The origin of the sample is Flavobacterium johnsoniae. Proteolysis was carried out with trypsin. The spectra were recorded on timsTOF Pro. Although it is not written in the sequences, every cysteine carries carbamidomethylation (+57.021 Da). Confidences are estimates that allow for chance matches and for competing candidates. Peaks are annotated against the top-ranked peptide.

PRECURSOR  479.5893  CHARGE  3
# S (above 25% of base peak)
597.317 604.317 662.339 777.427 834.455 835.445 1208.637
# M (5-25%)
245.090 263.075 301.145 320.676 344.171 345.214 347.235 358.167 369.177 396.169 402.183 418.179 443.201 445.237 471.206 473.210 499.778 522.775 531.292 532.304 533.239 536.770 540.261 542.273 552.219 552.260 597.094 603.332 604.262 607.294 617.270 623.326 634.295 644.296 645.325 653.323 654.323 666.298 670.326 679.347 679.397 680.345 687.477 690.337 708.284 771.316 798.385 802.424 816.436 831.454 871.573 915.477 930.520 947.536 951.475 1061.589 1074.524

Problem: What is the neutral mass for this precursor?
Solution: 1435.746 Da, which is the difference m/z − 1.00728 multiplied by 3.

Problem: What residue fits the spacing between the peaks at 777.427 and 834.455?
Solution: Gap of 57.028 observed, consistent with residue mass 57.021 for glycine (G).

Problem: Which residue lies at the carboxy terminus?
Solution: K = lysine.

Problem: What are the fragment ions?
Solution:
345.214	y3
777.427	y6
834.455	y7
947.536	y8
1061.589	y9
531.292	y9 2+
1208.637	y10
662.339	y11 2+
816.436	y7-H2O
522.775	y9-NH3 2+
473.210	b4-NH3

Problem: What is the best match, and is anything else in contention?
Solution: IDFNLGFREPTK
Probability: 99%
Lower-ranked matches: none in contention

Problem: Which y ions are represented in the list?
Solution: y3, y6, y7, y8, y9, y10 and y11.

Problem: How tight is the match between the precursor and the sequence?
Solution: Theoretical m/z = 479.5893, thus error = +0.1 ppm.